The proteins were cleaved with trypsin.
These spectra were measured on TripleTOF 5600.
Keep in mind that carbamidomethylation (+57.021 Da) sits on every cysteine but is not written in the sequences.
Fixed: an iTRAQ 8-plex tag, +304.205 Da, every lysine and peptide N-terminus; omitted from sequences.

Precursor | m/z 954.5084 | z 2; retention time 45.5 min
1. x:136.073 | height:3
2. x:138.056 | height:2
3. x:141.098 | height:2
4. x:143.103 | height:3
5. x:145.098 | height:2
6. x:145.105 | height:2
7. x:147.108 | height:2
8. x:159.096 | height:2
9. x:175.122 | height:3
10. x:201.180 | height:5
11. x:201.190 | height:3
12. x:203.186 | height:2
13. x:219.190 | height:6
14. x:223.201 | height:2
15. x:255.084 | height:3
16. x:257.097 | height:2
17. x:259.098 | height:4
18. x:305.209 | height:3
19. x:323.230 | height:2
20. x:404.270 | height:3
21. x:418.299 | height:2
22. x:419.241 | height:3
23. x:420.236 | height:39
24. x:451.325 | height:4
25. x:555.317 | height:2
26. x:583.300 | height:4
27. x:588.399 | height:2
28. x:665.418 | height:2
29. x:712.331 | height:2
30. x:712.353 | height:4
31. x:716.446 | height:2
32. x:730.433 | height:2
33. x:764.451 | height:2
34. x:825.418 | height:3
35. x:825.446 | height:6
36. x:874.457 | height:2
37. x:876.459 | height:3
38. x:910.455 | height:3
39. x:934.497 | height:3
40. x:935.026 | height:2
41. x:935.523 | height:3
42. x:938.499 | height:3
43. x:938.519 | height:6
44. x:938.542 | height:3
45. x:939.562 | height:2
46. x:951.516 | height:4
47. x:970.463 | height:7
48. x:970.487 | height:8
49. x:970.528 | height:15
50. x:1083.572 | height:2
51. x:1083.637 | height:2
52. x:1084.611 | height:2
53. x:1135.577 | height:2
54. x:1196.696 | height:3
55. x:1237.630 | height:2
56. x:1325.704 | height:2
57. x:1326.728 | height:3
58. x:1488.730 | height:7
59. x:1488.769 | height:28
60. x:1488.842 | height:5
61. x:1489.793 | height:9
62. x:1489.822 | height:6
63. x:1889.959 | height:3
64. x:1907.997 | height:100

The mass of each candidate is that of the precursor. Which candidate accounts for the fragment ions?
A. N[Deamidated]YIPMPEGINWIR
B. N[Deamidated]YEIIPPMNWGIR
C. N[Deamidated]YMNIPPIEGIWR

B fits best. b and y ions with a match: 5 for A, 10 for B and 6 for C.

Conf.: 99%
Peak assignments: Imm-Y (136.073), y1 (175.122), b1 (420.236), a2 (555.317), b2 (583.300), b3 (712.353), b4 (825.418), b5 (938.519), y8 (970.487), y9 (1083.572), y11 (1325.704), y12 (1488.769), precursor (1907.997)